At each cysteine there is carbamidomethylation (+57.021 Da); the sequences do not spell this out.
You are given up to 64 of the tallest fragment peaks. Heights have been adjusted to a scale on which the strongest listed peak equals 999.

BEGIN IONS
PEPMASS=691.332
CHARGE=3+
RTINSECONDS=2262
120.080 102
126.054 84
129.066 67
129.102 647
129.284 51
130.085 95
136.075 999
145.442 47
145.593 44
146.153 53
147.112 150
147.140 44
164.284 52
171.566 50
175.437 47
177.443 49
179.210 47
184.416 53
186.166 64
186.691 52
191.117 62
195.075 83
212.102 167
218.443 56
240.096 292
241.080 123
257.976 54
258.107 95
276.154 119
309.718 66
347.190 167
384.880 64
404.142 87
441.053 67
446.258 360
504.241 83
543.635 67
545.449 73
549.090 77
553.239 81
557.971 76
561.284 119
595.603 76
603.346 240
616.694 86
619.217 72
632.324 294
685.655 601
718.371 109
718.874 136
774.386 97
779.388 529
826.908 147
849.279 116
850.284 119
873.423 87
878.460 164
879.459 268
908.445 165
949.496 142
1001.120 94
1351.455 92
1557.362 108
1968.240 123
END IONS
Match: QEYSEDDKKAVFADVAEK
Est. probability: 0.99
Close rivals: none found
Formula: C90H138N22O34
Monoisotopic mass: 2070.9746 Da
Explained intensity: 66%
Bonds covered: 12 of 17
Residues whose order the peaks leave open: Q1-E2, Y3-E5
Annotated peaks:
120.080 → imm F
129.102 → y1-H2O
130.085 → y1-NH3
136.075 → imm Y
147.112 → y1
240.096 → b2-H2O
241.080 → b2-NH3
258.107 → b2
276.154 → y2
347.190 → y3
404.142 → b3-NH3
446.258 → y4
553.239 → b9-H2O++
561.284 → y5
603.346 → y11++
632.324 → y6
685.655 → p-NH3+++
718.371 → y13++
718.874 → y13++ iso1
774.386 → y14-NH3++
779.388 → y7
849.279 → b7-H2O
850.284 → b7-H2O iso1
878.460 → y8
949.496 → y9

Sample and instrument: Species sampled: Saccharomyces cerevisiae. Sample conditions: strain: BY4742 derivative; material: purified oligosaccharyltransferase complex; genotype: OST3 complex only (ost6 deletion, OST3 overexpression, OST4-1D4 tag); extract: tryptic peptides, EndoH deglycosylated. The protease used was trypsin. Instrument used: Q Exactive. Fragmentation used: HCD.